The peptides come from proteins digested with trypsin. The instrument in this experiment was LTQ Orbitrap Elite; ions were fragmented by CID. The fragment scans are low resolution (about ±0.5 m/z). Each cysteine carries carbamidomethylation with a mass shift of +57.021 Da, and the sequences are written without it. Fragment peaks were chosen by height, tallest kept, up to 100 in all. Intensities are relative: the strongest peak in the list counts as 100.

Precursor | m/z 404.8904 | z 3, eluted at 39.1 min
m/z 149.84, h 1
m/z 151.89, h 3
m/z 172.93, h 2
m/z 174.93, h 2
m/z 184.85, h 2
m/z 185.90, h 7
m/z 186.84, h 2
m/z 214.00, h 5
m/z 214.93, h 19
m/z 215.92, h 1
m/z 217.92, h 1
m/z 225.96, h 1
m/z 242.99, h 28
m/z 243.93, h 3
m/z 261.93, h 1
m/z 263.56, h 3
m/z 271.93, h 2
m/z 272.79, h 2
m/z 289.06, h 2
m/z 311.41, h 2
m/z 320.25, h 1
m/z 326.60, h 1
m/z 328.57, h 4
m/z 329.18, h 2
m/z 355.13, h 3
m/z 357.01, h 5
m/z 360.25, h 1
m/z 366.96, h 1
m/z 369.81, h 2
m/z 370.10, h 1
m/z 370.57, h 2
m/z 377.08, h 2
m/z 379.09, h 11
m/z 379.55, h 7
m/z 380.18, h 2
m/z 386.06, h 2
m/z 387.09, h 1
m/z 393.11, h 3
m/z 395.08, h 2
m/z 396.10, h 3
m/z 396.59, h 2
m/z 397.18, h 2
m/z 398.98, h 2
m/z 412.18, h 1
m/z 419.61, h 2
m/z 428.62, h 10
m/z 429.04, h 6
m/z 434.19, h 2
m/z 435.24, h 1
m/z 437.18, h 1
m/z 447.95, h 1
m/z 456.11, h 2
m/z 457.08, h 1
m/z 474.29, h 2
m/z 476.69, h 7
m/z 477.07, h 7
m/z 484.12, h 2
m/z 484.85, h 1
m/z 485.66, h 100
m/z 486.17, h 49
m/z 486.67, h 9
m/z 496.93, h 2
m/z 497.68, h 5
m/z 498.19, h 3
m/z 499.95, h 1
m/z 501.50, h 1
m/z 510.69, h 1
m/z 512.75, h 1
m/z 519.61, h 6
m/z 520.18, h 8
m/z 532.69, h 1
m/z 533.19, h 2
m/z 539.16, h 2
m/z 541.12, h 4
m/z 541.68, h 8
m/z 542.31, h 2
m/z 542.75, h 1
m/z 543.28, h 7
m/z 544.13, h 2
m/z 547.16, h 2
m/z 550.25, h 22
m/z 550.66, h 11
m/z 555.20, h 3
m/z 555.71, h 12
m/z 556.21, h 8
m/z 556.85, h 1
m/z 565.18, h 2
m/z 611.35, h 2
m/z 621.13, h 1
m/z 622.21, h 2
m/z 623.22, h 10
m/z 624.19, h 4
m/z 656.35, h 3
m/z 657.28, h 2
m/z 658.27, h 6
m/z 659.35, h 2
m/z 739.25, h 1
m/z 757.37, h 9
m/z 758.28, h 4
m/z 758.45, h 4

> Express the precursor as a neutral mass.
It comes to 1211.649 Da, via (m/z − 1.00728) × 3.

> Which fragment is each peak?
{"429.04": "y5", "428.62": "y9++", "485.66": "y10++", "357.01": "b4", "556.21": "b6", "498.19": "b11++", "355.13": "y4-NH3", "214.93": "y5++ or b5++"}

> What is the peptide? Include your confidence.
GDALAKDLGPGAK (almost certain)

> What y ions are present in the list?
y5, y9 and y10.

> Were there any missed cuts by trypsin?
1, C-terminal to K6.